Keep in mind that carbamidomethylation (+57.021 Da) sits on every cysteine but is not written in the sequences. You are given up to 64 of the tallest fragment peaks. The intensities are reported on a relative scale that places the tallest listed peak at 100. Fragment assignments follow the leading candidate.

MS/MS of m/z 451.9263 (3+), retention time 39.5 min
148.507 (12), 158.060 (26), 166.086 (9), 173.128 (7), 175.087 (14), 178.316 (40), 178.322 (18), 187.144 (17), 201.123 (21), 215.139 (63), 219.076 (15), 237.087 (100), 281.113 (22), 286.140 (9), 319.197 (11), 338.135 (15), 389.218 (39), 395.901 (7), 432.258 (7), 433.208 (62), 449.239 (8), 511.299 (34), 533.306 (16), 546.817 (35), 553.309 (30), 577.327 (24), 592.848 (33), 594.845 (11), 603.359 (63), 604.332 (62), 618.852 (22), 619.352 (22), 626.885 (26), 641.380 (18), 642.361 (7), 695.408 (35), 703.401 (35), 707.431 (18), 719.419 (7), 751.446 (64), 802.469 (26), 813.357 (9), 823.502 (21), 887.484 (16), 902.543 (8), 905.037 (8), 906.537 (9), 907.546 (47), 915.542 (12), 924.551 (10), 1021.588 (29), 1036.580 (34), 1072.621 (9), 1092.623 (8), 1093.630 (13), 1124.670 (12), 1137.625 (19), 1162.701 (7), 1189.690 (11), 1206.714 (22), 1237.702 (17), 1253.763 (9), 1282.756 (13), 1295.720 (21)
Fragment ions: y1 166.09, y6 719.42, y8 915.54, y10^2+ 577.33, z5 604.33, z6 703.40, z7 802.47, z9 1036.58, z10 1137.63, z11^2+ 618.85, b2 201.12, b11^2+ 594.85, c3 319.20, c5 553.31, c7 751.45, c8 907.55, c9 1021.59, c9^2+ 511.30, c10 1092.62, c10^2+ 546.82, c11^2+ 603.36, z4+H 449.24, z11+H 1237.70, c8-H 906.54, a2 173.13, z11^2+ isotope 619.35
Assignment: TVTHPVVRNALF [0.99]
Formula: C62H100N18O16
Monoisotopic mass: 1352.7565 Da
Mass error: +0.4 ppm
Matched intensity: 45%
Cleavages seen: 11 of 11
Taxon: Homo sapiens
Measured neutral mass: 1352.757 Da
Residues whose order the peaks leave open: none

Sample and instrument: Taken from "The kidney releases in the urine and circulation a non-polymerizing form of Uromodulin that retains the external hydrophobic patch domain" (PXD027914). The sample material stems from Homo sapiens. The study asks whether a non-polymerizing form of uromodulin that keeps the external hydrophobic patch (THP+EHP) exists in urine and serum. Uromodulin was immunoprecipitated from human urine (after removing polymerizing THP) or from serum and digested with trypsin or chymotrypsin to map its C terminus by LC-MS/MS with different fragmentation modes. Recorded for this sample: method: Orbitrap Fusion Lumos, chymotrypsin digest, EThcD. The protease used was chymotrypsin. Method used for fragmentation: EThcD.